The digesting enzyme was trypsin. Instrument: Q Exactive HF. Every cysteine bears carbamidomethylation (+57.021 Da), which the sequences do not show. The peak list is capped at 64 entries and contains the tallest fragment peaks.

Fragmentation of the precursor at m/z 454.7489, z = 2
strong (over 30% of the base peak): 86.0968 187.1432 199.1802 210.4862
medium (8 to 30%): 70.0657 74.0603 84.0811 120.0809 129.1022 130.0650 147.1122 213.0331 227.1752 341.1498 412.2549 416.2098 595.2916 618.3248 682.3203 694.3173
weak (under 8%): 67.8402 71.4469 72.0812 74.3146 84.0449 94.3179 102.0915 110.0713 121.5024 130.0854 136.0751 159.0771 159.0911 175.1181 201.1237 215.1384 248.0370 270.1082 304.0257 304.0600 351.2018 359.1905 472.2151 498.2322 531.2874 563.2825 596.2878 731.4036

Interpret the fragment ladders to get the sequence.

The neutral mass is 907.483 Da for the 2+ precursor at m/z 454.7489.

y-ion series, C-terminus onward, starting at 19.018 (water plus a proton):
y1 147.1122: +128.0944 = K
y3 351.2018: +204.0896 = possibly F + G (order not shown)
y4 498.2322: +147.0304 = M(+15.99)
y5 595.2916: +97.0594 = P
y6 682.3203: +87.0287 = S
Last y ion to whole peptide (MH+): 226.17 = perhaps L/I + L/I

These steps get as far as [226.17]SPM[Oxidation][204.0896]K, leaving the gaps open.

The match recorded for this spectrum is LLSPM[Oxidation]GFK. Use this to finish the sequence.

LL weighs 226.168, for the gap of 226.17.
GF weighs 204.090, for the gap of 204.0896.
Total: 907.484 Da calculated, 907.483 Da from the precursor.

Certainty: 99%
Fragment annotation:
| m/z | ion |
|---|---|
| 86.0968 | L/I immonium |
| 199.1802 | a2 |
| 682.3203 | y6 |
| 618.3248 | y6-CH4SO |
| 227.1752 | b2 |
| 70.0657 | P immonium |
| 84.0811 | K-NH3 immonium |
| 120.0809 | F immonium |
| 595.2916 | y5 |
| 147.1122 | y1 |
| 129.1022 | y1-H2O |
| 531.2874 | y5-CH4SO |
| 130.0854 | y1-NH3 |
| 201.1237 | int. LS |
| 731.4036 | y7-CH4SO |
| 498.2322 | y4 |
| 351.2018 | y3 |